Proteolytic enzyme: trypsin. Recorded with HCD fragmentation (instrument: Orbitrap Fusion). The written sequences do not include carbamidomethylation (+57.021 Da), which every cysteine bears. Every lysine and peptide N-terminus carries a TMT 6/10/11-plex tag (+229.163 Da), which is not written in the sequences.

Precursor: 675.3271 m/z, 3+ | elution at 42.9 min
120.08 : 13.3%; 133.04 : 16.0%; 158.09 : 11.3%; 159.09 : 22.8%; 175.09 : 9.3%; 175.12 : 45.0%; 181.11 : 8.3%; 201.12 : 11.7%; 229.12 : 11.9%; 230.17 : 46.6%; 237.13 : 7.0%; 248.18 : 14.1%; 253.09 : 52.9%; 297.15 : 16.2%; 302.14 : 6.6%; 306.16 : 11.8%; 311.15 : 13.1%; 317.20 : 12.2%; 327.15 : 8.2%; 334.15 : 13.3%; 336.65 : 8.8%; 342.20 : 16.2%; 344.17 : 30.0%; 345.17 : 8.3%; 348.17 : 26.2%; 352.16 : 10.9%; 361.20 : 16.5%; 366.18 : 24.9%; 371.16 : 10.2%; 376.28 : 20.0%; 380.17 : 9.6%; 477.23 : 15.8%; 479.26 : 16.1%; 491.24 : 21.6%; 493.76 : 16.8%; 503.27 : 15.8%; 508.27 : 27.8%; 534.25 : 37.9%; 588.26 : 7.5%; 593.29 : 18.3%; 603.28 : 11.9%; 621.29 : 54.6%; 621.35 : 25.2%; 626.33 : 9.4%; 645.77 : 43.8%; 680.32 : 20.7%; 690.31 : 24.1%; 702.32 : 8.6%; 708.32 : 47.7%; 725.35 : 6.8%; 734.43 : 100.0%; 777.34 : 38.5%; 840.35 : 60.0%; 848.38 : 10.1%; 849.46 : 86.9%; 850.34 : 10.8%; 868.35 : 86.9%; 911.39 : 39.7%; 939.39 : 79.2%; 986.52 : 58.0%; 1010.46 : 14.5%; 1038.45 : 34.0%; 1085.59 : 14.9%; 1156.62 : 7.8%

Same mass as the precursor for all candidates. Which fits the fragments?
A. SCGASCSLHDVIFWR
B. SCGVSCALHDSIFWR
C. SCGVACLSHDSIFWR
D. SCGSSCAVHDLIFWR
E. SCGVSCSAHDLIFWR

Which one? D, SCGSSCAVHDLIFWR. Matching b and y ions: 10 for A, 8 for B, 8 for C, 21 for D and 15 for E.

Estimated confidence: 0.99
Ions assigned: {"175.12": "y1", "361.20": "y2", "508.27": "y3", "621.35": "y4", "734.43": "y5", "849.46": "y6", "986.52": "y7", "493.76": "y7++", "1085.59": "y8", "1156.62": "y9", "317.20": "b1", "477.23": "b2", "534.25": "b3", "621.29": "b4", "708.32": "b5", "868.35": "b6", "939.39": "b7", "1038.45": "b8", "588.26": "b9++", "645.77": "b10++", "702.32": "b11++", "158.09": "y1-NH3", "344.17": "y2-NH3", "491.24": "y3-NH3", "603.28": "b4-H2O", "690.31": "b5-H2O", "850.34": "b6-H2O", "593.29": "a4", "680.32": "a5", "840.35": "a6", "911.39": "a7", "1010.46": "a8", "201.12": "internal-DL-CO", "229.12": "internal-DL", "237.13": "internal-VH", "253.09": "internal-HD", "306.16": "internal-FW-CO", "334.15": "internal-FW", "342.20": "internal-DLI", "352.16": "internal-VHD", "366.18": "internal-HDL", "479.26": "internal-HDLI", "120.08": "imm(F)", "133.04": "imm(C(cam))", "159.09": "imm(W)", "230.17": "tag ion"}